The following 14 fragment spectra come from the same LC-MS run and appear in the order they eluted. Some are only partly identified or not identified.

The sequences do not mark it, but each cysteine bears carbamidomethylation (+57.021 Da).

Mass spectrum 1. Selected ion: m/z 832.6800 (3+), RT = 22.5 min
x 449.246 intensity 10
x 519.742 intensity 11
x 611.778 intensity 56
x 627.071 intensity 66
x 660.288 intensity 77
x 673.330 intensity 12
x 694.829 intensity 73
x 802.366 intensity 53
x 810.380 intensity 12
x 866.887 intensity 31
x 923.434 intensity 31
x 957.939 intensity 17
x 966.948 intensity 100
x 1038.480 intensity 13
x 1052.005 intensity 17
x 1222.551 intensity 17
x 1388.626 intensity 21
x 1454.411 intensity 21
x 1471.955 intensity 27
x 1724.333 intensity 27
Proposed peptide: AQS[+79.9663]VSLEGSAPS[+79.9663]PSPMHSHHHR (moderate, 80%); AQSVS[+79.9663]LEGSAPS[+79.9663]PSPMHSHHHR (very weak, 10%)
Localization is not certain.
Organism: Homo sapiens
Explained peaks, assuming the first:
  673.330 y5
  810.380 y6
  1038.480 y8
  519.742 y8++
  1222.551 y10
  611.778 y10++
  923.434 y7-H2O
  1388.626 y12-H3PO4
  694.829 y12-H3PO4++
  802.366 y15-H3PO4++
  866.887 y16-H3PO4++
  966.948 y18-H3PO4++

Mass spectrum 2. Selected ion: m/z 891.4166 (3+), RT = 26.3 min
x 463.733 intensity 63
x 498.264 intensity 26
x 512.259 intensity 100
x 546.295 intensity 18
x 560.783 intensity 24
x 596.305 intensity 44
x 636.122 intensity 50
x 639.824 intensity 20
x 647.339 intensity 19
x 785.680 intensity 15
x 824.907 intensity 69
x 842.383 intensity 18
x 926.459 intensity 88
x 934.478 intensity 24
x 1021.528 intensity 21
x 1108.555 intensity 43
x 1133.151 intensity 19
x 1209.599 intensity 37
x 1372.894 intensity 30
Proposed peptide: GVHIHQAGGS[+79.9663]PPASSTSSSSLTNDVAK (strong, 90%)
Monoisotopic mass: 2671.2239 Da
Precursor error: +1.5 ppm
Share of listed intensity explained: 78%
Bonds covered: 7 of 26
Organism: Homo sapiens
Explained peaks:
  546.295 y5
  647.339 y6
  934.478 y9
  1021.528 y10
  1108.555 y11
  1209.599 y12
  824.907 y17++
  926.459 b10-H3PO4
  463.733 b10-H3PO4++
  512.259 b11-H3PO4++
  560.783 b12-H3PO4++
  596.305 b13-H3PO4++
  639.824 b14-H3PO4++

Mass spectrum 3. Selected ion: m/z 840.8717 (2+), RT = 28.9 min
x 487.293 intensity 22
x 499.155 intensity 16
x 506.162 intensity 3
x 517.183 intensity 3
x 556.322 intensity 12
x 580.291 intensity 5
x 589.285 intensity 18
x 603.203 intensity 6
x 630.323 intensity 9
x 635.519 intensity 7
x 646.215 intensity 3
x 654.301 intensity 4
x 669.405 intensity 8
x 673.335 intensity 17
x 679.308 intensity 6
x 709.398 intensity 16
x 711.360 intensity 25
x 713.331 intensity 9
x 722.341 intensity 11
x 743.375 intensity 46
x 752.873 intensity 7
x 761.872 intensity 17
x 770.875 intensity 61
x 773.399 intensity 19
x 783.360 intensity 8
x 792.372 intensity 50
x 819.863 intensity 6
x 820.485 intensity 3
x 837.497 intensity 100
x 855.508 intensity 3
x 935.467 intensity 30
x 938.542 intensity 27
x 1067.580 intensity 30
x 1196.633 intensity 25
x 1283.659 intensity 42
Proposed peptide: [+42.0106]-PCSEETPAIS[+79.9663]PSKR (strong, 90%); [+42.0106]-PCSEETPAISPS[+79.9663]KR (very weak, 5%)
Localization is not certain.
Monoisotopic mass: 1679.7226 Da
Precursor error: +3.7 ppm
Share of listed intensity explained: 46%
Bonds covered: 3 of 13
Organism: Homo sapiens
Explained peaks, assuming the first:
  487.293 y4
  654.301 y5
  935.467 y8
  556.322 y5-H3PO4
  669.405 y6-H3PO4
  837.497 y8-H3PO4
  938.542 y9-H3PO4
  1067.580 y10-H3PO4
  1196.633 y11-H3PO4
  1283.659 y12-H3PO4
  722.341 y13-H3PO4++

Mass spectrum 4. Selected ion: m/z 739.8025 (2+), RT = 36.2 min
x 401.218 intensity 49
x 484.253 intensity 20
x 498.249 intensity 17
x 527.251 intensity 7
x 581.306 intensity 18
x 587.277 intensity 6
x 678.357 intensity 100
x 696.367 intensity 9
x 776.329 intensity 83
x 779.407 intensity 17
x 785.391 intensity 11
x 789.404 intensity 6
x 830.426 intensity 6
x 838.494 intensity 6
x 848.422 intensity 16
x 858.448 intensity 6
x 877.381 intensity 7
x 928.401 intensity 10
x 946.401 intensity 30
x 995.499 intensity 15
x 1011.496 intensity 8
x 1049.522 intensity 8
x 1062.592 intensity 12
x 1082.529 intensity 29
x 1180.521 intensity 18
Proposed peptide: VTSFS[+79.9663]TPPT[+79.9663]PER (weak, 60%); VTS[+79.9663]FSTPPT[+79.9663]PER (very weak, 30%); VT[+79.9663]SFSTPPT[+79.9663]PER (very weak, 5%)
Localization is not certain.
Organism: Homo sapiens
Explained peaks, assuming the first:
  401.218 y3
  776.329 y6
  877.381 y7
  484.253 y4-H3PO4
  581.306 y5-H3PO4
  678.357 y6-H3PO4
  779.407 y7-H3PO4
  946.401 y8-H3PO4
  1180.521 y10-H3PO4

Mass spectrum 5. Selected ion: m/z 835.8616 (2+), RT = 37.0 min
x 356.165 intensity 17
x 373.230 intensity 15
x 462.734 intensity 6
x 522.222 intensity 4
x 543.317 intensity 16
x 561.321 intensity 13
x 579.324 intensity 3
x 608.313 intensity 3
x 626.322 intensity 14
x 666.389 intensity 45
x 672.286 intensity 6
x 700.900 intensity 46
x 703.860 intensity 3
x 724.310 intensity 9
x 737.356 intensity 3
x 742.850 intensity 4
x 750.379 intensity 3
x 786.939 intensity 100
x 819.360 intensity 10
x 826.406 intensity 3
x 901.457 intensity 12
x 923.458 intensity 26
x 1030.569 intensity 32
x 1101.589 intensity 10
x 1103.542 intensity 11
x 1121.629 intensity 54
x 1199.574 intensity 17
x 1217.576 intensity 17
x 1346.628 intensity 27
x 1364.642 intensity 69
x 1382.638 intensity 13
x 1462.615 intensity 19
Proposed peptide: AHFNAMFQPSS[+79.9663]PTR (weak, 50%); AHFNAMFQPS[+79.9663]SPTR (very weak, 20%); AHFNAMFQPSSPT[+79.9663]R (very weak, 15%)
Localization is not certain.
Organism: Homo sapiens
Explained peaks, assuming the first:
  724.310 y6
  1462.615 y12
  356.165 b3
  672.286 b6
  819.360 b7
  626.322 y6-H3PO4
  901.457 y8-H3PO4
  1103.542 y10-H3PO4
  1217.576 y11-H3PO4
  1364.642 y12-H3PO4

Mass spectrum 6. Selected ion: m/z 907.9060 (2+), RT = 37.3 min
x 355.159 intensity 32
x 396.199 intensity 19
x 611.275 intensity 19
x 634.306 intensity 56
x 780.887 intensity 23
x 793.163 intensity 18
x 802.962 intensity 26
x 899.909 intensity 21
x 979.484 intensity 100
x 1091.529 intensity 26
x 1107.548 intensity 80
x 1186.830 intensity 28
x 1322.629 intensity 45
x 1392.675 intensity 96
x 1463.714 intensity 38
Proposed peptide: SS[+79.9663]PAADVQGENFSGAAVK (weak, 50%); S[+79.9663]SPAADVQGENFSGAAVK (weak, 40%)
Localization is not certain.
Organism: Homo sapiens
Explained peaks, assuming the first:
  979.484 y10
  1107.548 y11
  1392.675 y14
  1463.714 y15
  780.887 y16++
  355.159 int(PAAD)

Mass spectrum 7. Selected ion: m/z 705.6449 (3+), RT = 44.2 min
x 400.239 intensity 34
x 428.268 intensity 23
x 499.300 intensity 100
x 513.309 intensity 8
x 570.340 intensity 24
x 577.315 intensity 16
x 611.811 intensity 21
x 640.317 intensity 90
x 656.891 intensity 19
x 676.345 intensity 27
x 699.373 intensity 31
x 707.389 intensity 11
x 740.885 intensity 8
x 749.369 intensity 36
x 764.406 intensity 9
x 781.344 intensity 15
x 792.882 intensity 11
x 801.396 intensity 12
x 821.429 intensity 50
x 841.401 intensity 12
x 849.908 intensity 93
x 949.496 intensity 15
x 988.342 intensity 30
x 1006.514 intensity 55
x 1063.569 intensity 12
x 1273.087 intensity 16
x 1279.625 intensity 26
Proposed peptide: GNFGGSFAGS[+79.9663]FGGAGGHAPGVAR (very strong, 99%)
Monoisotopic mass: 2113.9120 Da
Precursor error: +0.4 ppm
Share of listed intensity explained: 67%
Bonds covered: 7 of 22
Organism: Homo sapiens
Explained peaks:
  499.300 y5
  570.340 y6
  707.389 y7
  764.406 y8
  821.429 y9
  949.496 y11
  1006.514 y12
  611.811 y14-H3PO4++
  1279.625 y15-H3PO4
  640.317 y15-H3PO4++
  749.369 y17-H3PO4++
  792.882 y18-H3PO4++
  849.908 y20-H3PO4++

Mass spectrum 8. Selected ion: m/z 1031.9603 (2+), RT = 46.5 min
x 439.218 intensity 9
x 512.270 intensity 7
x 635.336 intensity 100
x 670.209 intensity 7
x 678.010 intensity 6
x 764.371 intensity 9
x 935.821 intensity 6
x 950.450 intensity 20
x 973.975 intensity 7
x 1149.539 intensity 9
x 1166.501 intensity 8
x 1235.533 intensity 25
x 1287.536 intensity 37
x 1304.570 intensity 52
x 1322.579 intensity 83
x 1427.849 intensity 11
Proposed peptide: LLESSLSS[+79.9663]SEGEEPVEYK (weak, 55%); LLESSLSSS[+79.9663]EGEEPVEYK (very weak, 25%); LLESSLS[+79.9663]SSEGEEPVEYK (very weak, 10%)
Localization is not certain.
Organism: Homo sapiens
Explained peaks, assuming the first:
  439.218 y3
  635.336 y5
  764.371 y6
  950.450 y8
  1166.501 y10
  1235.533 y11-H3PO4
  1322.579 y12-H3PO4
  512.270 b5-H2O

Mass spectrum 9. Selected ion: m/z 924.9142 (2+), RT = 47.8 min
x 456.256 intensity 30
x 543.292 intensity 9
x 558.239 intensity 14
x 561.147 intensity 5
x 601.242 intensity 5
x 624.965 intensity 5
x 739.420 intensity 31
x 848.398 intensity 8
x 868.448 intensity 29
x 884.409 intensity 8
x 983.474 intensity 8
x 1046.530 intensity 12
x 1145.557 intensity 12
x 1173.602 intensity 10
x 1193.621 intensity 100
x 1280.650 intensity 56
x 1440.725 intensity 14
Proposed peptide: AGS[+79.9663]LCSPLDEPVSPPSR (moderate, 80%); AGSLCS[+79.9663]PLDEPVSPPSR (very weak, 5%)
Localization is not certain.
Organism: Homo sapiens
Explained peaks, assuming the first:
  456.256 y4
  543.292 y5
  739.420 y7
  868.448 y8
  983.474 y9
  1193.621 y11
  1280.650 y12
  558.239 b6-H3PO4

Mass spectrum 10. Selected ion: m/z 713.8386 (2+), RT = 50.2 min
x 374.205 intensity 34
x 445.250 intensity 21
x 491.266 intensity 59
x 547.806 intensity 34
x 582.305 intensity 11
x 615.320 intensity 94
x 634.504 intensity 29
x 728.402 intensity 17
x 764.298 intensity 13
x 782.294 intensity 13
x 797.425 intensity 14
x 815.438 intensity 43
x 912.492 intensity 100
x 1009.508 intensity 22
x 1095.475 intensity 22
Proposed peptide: FSLS[+79.9663]PSLGPQASR (strong, 95%)
Monoisotopic mass: 1425.6653 Da
Precursor error: -1.9 ppm
Share of listed intensity explained: 69%
Bonds covered: 4 of 12
Organism: Homo sapiens
Explained peaks:
  615.320 y6
  728.402 y7
  815.438 y8
  912.492 y9
  797.425 y8-H2O
  491.266 y10-H3PO4++
  547.806 y11-H3PO4++

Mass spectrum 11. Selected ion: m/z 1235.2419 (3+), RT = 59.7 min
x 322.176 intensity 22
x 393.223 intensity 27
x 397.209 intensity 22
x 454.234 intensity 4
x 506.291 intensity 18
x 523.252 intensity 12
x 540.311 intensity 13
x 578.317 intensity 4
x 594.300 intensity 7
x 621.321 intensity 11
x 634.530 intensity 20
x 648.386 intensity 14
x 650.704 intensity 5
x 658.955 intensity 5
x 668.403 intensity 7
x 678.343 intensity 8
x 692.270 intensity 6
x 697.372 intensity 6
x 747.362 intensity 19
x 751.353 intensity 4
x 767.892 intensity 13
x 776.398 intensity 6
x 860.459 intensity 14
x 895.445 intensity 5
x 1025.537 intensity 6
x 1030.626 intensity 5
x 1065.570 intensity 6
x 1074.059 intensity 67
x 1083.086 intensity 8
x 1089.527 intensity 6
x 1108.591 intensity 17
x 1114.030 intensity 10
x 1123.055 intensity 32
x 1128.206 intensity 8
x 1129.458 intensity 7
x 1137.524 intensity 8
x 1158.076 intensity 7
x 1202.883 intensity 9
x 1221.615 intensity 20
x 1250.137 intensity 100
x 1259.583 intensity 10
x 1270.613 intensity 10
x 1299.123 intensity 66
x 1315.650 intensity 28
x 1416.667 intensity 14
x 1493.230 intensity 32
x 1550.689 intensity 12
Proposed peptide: [-17.0265]-QLPALDGSLMGPES[+79.9663]PPAQEEEAPVS[+79.9663]PHKKPAPQK (strong, 85%)
Monoisotopic mass: 3702.7042 Da
Precursor error: -0.1 ppm
Share of listed intensity explained: 52%
Bonds covered: 9 of 33
Organism: Homo sapiens
Explained peaks:
  540.311 y5
  668.403 y6
  1030.626 y9
  697.372 y12++
  1123.055 y20++
  322.176 b3
  506.291 b5
  621.321 b6
  678.343 b7
  648.386 y12-H3PO4++
  1025.537 y19-H3PO4++
  1074.059 y20-H3PO4++
  1114.030 y20-H2O++
  1270.613 y23-H3PO4++
  1299.123 y24-H3PO4++
  1493.230 y28-H3PO4++
  747.362 b8-H2O
  860.459 b9-H2O
  397.209 int(PALD)
  523.252 int(PPAQE)

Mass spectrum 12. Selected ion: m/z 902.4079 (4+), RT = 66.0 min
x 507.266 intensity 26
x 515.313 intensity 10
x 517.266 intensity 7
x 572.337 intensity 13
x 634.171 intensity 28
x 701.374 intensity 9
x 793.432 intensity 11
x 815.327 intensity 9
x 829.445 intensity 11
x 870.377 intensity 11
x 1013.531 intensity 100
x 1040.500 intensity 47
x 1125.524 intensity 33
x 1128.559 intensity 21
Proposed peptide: EVDPSTGELQS[+79.9663]LQMPESEGPSSLDPSQEGPTGLK (very weak, 15%); EVDPSTGELQSLQMPESEGPSS[+79.9663]LDPSQEGPTGLK (very weak, 15%); EVDPSTGELQSLQMPES[+79.9663]EGPSSLDPSQEGPTGLK (very weak, 10%); EVDPSTGELQSLQMPESEGPS[+79.9663]SLDPSQEGPTGLK (very weak, 10%)
Localization is not certain.
Explained peaks, assuming the first:
  515.313 y5
  572.337 y6
  701.374 y7
  829.445 y8
  1013.531 y10
  507.266 y10++
  1128.559 y11
  815.327 b8
  1125.524 b11-H3PO4

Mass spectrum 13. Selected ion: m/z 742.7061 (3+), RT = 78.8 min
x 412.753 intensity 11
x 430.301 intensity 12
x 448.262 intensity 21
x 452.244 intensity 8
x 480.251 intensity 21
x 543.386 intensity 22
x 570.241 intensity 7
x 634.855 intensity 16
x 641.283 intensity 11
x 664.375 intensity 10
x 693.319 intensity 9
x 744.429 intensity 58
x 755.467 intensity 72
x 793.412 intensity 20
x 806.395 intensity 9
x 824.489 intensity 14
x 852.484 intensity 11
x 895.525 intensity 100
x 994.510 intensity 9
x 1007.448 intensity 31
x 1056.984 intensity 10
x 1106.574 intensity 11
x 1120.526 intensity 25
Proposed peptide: ADGAPSAAPPDGLLAS[+79.9663]PDLGLLK (strong, 90%)
Monoisotopic mass: 2225.0981 Da
Precursor error: -0.7 ppm
Share of listed intensity explained: 80%
Bonds covered: 7 of 22
Organism: Homo sapiens
Explained peaks:
  430.301 y4
  543.386 y5
  755.467 y7
  1106.574 y10
  793.412 y15++
  570.241 b7
  641.283 b8
  1007.448 b12
  1120.526 b13
  824.489 y8-H3PO4
  412.753 y8-H3PO4++
  895.525 y9-H3PO4
  448.262 y9-H3PO4++
  744.429 y15-H3PO4++

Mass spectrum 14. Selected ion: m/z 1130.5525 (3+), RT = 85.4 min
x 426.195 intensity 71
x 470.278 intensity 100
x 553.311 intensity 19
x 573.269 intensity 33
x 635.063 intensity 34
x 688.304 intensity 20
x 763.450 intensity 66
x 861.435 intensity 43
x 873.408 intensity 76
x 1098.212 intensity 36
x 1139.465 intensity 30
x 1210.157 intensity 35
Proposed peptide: [-17.0265]-QGSGLFSNVLISGHGPGAHPQLPLT[+79.9663]PLT[+79.9663]PTPR (weak, 50%); [-17.0265]-QGSGLFSNVLIS[+79.9663]GHGPGAHPQLPLTPLT[+79.9663]PTPR (very weak, 5%)
Localization is not certain.
Explained peaks, assuming the first:
  470.278 y4
  861.435 y7
  426.195 b5
  573.269 b6
  873.408 b9
  553.311 y5-H3PO4
  763.450 y7-H3PO4
  1210.157 y23-H3PO4++

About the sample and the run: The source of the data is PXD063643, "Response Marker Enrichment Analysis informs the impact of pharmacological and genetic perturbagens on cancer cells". The biological source of the sample is Homo sapiens. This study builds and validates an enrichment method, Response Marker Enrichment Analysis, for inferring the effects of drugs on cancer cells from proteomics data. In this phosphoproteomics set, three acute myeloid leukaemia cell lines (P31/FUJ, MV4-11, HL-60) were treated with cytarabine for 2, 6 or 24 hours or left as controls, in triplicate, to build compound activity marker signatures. The digestion used trypsin. For these measurements the instrument was Q Exactive.